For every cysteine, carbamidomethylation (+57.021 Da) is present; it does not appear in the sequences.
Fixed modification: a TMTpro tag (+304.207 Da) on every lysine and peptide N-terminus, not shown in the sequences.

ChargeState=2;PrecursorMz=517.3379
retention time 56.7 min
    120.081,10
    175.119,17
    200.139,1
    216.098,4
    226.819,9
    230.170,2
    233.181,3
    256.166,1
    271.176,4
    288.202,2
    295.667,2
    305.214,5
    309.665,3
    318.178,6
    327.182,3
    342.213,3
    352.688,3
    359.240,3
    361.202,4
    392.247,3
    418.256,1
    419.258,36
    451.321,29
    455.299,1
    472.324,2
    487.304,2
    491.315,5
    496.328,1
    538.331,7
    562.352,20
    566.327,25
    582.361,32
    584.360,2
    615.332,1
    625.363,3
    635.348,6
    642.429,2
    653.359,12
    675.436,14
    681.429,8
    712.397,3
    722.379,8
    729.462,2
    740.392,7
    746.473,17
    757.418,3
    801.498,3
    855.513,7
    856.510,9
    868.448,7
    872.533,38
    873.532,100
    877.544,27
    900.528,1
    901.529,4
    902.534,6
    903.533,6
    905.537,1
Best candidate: SVAIALR
Confidence in the match: 99%
Monoisotopic mass: 1032.6616 Da
Share of listed intensity explained: 18%
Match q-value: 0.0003
Order not fixed by the main ion series: none
Peaks accounted for:
    120.081,10 ?
    175.119,17 y1
    200.139,1 ?
    216.098,4 ?
    226.819,9 ?
    230.170,2 ?
    233.181,3 ?
    256.166,1 ?
    271.176,4 y2-NH3
    288.202,2 y2
    295.667,2 ?
    305.214,5 intact tag
    309.665,3 ?
    318.178,6 ?
    327.182,3 ?
    342.213,3 y3-NH3
    352.688,3 ?
    359.240,3 y3
    361.202,4 ?
    392.247,3 b1
    418.256,1 ?
    419.258,36 ?
    451.321,29 ?
    455.299,1 y4-NH3
    472.324,2 y4
    487.304,2 ?
    491.315,5 b2
    496.328,1 ?
    538.331,7 ?
    562.352,20 b3
    566.327,25 ?
    582.361,32 ?
    584.360,2 ?
    615.332,1 ?
    625.363,3 ?
    635.348,6 ?
    642.429,2 y6
    653.359,12 ?
    675.436,14 b4
    681.429,8 ?
    712.397,3 ?
    722.379,8 ?
    729.462,2 ?
    740.392,7 ?
    746.473,17 b5
    757.418,3 ?
    801.498,3 ?
    855.513,7 ?
    856.510,9 ?
    868.448,7 ?
    872.533,38 ?
    873.532,100 ?
    877.544,27 ?
    900.528,1 ?
    901.529,4 ?
    902.534,6 ?
    903.533,6 ?
    905.537,1 ?
Probably co-isolated: NFSSQVMK/3 at m/z 516.96, with y1 (451.321); b2 (566.327); y2 (582.361); b3 (653.359); y3 (681.429); b4 (740.392); b5 (868.448)

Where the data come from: Digest: trypsin. What were the spectra measured on? Orbitrap Fusion Lumos.